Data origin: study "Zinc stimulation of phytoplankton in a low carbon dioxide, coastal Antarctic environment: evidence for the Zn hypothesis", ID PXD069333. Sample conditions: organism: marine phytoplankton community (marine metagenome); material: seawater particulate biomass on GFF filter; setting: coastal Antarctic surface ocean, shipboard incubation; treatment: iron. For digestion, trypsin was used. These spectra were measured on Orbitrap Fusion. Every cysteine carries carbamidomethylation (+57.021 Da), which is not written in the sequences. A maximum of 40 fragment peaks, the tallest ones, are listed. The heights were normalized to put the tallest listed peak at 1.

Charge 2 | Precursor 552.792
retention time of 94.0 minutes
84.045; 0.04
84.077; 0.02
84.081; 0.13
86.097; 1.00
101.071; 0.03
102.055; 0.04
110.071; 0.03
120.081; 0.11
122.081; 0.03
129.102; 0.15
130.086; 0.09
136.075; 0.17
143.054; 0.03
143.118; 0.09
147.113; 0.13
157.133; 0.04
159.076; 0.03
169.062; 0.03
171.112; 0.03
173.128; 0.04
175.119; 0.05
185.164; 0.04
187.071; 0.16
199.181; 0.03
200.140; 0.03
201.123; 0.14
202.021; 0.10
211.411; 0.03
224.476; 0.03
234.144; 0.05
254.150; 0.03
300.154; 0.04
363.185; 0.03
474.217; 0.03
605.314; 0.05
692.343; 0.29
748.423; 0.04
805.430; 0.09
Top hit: EGLISLEESK
Est. probability: 99%
PTMs: none
Molecular formula: C47H81N11O19
Calculated monoisotopic mass: 1103.5710 Da
Intensity explained: 76%
Bond coverage: 7 of 9
Precursor neutral mass: 1103.569 Da
Order not fixed by the main ion series: E1-G2, L6-E7
Fragment ions: 84.045: imm(E-H2O), 84.081: imm(K-NH3), 86.097: imm(L/I), 102.055: a1, 129.102: y1-H2O, 130.086: y1-NH3, 143.118: internal GL-CO, 147.113: y1, 159.076: a2, 169.062: b2-H2O, 171.112: internal GL, 173.128: internal IS-CO, 187.071: b2, 201.123: internal IS, 234.144: y2, 300.154: b3, 363.185: y3, 474.217: y4-H2O, 605.314: y5, 692.343: y6, 805.430: y7